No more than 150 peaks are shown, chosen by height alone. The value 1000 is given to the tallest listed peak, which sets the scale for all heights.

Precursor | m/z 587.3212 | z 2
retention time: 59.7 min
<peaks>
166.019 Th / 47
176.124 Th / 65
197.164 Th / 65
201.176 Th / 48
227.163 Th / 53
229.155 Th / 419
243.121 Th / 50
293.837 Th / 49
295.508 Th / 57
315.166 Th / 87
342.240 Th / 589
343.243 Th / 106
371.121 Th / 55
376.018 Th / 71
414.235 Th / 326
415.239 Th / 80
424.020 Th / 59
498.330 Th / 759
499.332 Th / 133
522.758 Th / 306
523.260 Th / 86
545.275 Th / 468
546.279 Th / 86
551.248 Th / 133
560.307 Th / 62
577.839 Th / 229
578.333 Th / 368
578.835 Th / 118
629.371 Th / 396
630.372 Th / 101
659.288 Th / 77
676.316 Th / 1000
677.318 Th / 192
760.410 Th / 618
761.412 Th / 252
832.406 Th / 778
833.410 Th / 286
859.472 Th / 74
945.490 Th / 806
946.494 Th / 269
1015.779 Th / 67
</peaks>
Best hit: SNLVMMGVLPL 99%
Modifications: none
Calculated monoisotopic mass: 1172.6297 Da
Error: -1.6 ppm
Intensity explained: 80%
Bond coverage: 6 of 10
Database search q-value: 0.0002
Protein match: Aconitate hydratase A (acnA, P63433)
Organism: Staphylococcus aureus
Neutral mass: 1172.628 Da
Cleavage: one end was not made by the enzyme
Order taken from the database: S1-L3, G7-V8, P10-L11
Marked peaks: y(2) (229.16); b(3) (315.17); y(3) (342.24); y(3) 13C (343.24); b(4) (414.24); b(4) 13C (415.24); y(5) (498.33); y(5) 13C (499.33); b(5) (545.28); b(5) 13C (546.28); y(6) (629.37); y(6) 13C (630.37); b(6)-NH3 (659.29); b(6) (676.32); b(6) 13C (677.32); y(7) (760.41); y(7) 13C (761.41); b(8) (832.41); b(8) 13C (833.41); y(8) (859.47); b(9) (945.49); b(9) 13C (946.49)

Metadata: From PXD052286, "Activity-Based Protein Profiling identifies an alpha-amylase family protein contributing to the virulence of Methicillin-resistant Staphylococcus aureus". Organism of origin: Staphylococcus aureus. Live cells labelled with biotinylated probes (2 µM) or DMSO, lysed in RIPA, streptavidin enrichment, on-bead trypsin digestion, C18 cleanup; nanoLC C18 60 min gradient, Orbitrap Exploris 480 DDA Top20; Proteome Discoverer 2.5. Experimental condition: strain: USA300 JE2; material: cells; medium: tryptic soy agar with 100 mM MgCl2; time: 24 h growth; extract: streptavidin enrichment of probe-labelled proteins. The protease here was trypsin. Fragmentation: CID.